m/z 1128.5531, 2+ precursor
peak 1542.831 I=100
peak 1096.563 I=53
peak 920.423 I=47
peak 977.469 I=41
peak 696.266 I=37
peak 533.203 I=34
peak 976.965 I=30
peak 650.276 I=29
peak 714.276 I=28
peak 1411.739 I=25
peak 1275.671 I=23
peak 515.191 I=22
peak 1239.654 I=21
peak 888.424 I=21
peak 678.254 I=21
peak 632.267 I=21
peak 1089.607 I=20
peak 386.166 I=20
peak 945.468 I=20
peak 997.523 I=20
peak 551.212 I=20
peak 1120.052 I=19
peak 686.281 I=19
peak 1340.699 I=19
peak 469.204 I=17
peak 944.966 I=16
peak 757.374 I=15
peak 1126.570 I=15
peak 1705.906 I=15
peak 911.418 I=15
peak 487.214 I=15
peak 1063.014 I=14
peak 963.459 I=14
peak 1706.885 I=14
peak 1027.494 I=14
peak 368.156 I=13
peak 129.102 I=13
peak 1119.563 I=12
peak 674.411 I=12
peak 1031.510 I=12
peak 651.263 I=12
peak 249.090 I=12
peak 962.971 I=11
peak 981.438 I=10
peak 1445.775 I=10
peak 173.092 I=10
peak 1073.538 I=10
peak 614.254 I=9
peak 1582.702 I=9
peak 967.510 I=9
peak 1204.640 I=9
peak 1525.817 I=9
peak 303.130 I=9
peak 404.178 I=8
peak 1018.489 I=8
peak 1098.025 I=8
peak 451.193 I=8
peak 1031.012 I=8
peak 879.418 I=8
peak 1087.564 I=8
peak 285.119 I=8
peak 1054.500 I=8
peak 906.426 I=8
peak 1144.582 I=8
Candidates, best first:
1) SGGTTM[+15.9949]YPGIADRMQKEITAL	very strong, 99%
Mods: oxidation on M6; Elemental formula: C95H158N26O33S2; Mass error: -0.4 ppm; Share of listed intensity explained: 58%; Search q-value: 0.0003; Residues the ladder does not order: S1-T4, G9-I10, R13-Q15, K16-E17
Interpreted peaks:
- y6, 674.411
- y9, 1089.607
- y10, 1204.640
- y11, 1275.671
- y13, 1445.775
- y14, 1542.831
- y15, 1705.906
- b4, 303.130
- b5, 404.178
- b6, 551.212
- b7, 714.276
- b10, 981.438
- b15, 1582.702
- b17^2, 920.423
- b18^2, 976.965
- b19^2, 1027.494
- b20^2, 1063.014
- y14-NH3, 1525.817
- b4-H2O, 285.119
- b5-H2O, 386.166
- b6-CH4SO, 487.214
- b6-H2O, 533.203
- b7-CH4SO, 650.276
- b7-H2O, 696.266
- b17-H2O^2, 911.418
- b19-H2O^2, 1018.489
- b20-NH3^2, 1054.500
- a7, 686.281
- precursor-H2O^2, 1119.563
- precursor-NH3^2, 1120.052
- int(TA), 173.092
- int(TM[+15.9949]), 249.090
- b18^2 13C, 977.469

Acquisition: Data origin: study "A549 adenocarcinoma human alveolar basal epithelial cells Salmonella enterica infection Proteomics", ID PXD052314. The study's record names Escherichia coli and Homo sapiens. Recorded for this sample: strain: A549; material: cells. No protease digestion was performed before the peptides were measured. The spectra come from Orbitrap Exploris 480, and fragmentation was by HCD.